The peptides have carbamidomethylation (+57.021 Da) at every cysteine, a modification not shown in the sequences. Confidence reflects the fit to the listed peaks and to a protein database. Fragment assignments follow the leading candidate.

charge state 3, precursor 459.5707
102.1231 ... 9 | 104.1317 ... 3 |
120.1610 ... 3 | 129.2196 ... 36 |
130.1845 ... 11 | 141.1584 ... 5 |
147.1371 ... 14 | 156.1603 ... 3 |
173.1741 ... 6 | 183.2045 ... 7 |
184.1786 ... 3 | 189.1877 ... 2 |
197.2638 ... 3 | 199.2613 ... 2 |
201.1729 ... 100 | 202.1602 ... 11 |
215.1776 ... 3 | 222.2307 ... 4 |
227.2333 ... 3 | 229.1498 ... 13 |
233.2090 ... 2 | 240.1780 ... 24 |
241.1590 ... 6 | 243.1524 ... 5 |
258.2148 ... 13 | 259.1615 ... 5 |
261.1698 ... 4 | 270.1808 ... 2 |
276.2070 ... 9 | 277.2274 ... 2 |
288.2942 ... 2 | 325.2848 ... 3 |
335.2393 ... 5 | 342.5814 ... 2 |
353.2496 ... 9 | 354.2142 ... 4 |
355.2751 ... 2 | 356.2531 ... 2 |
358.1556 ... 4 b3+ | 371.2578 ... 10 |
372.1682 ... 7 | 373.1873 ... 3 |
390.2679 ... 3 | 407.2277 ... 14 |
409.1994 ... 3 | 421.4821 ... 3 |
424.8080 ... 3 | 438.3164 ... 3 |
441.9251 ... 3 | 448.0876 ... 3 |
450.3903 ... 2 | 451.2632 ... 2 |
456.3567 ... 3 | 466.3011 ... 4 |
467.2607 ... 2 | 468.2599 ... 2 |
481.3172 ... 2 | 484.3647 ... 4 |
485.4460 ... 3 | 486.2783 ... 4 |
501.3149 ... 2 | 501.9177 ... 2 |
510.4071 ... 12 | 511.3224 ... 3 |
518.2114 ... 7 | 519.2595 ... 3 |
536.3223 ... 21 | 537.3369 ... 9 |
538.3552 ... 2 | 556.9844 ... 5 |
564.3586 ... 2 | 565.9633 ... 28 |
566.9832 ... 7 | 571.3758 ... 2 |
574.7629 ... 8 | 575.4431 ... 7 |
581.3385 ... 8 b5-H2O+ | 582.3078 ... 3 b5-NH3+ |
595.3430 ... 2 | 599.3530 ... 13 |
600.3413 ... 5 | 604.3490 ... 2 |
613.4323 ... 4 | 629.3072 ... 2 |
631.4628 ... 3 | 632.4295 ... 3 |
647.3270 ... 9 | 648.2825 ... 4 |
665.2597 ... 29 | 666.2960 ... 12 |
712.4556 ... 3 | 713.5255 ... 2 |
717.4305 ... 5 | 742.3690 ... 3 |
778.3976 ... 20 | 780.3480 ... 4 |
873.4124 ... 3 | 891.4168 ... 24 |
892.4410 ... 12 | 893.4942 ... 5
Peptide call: DLEKLLEEMEK
Confidence in the match: 60%
Next best: something unlisted - 40%

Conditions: Experimental condition: run type: standard. Frag. method: HCD. No biological sample was used; the peptides were synthesised.